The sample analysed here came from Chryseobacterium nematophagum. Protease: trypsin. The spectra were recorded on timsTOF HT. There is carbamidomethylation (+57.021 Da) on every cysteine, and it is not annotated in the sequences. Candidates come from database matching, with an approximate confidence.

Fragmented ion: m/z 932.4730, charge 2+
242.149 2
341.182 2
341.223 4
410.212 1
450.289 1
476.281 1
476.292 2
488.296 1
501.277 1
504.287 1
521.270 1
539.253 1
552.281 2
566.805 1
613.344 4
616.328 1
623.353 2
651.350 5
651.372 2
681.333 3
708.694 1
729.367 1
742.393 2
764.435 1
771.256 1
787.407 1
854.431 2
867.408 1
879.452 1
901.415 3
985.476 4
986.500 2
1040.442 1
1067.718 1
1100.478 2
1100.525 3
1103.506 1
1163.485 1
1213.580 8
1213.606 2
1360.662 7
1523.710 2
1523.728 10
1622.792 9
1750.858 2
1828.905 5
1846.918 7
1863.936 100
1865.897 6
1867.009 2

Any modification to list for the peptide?
No.

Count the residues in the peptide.
Number of residues: 14.

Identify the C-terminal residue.
R (arginine).

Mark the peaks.
450.289	y_3
613.344	y_4
742.393	y_5
985.476	y_7
1213.580	y_9
1360.662	y_10
1523.710	y_11
1622.792	y_12
1750.858	y_13
242.149	b_2
341.223	b_3
504.287	b_4
651.350	b_5
764.435	b_6
879.452	b_7
867.408	y_13-NH3++
623.353	a_5
1863.936	parent
410.212	int VYF
539.253	int YFID

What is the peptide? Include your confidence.
LQVYFIDNEEYFKR (0.99)